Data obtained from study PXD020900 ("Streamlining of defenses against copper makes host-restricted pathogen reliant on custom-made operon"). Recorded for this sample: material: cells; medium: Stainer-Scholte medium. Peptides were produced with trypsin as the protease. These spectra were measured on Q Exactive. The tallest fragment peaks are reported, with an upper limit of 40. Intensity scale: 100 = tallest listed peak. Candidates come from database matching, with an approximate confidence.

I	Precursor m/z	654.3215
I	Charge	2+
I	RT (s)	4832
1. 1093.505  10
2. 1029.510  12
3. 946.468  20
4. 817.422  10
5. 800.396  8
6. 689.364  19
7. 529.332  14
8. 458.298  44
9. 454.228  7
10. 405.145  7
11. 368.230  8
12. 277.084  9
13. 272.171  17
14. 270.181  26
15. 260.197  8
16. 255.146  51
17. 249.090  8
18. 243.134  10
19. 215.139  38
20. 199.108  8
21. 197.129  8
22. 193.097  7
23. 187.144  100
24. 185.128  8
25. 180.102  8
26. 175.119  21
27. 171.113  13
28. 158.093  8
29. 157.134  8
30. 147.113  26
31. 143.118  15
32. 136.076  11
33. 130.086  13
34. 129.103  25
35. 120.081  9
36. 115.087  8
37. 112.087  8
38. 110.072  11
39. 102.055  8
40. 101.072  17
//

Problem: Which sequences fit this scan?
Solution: TLM(ox)EQC(cam)APTIK
Match confidence: confident

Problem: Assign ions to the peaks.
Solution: 101.072 imm Q; 102.055 imm E; 129.103 y1-H2O; 130.086 y1-NH3; 147.113 y1; 171.113 internal PT-CO; 187.144 a2; 197.129 b2-H2O; 199.108 internal PT; 215.139 b2; 249.090 internal M(ox)E-CO; 260.197 y2; 277.084 internal M(ox)E; 405.145 internal M(ox)EQ; 458.298 y4; 529.332 y5; 689.364 y6; 800.396 y7-NH3; 817.422 y7; 946.468 y8; 1029.510 y9-CH4SO; 1093.505 y9

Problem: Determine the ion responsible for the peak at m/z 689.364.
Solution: At m/z 689.364 the ion is y6, which denotes the last 6 residues (CAPTIK), charge 1+.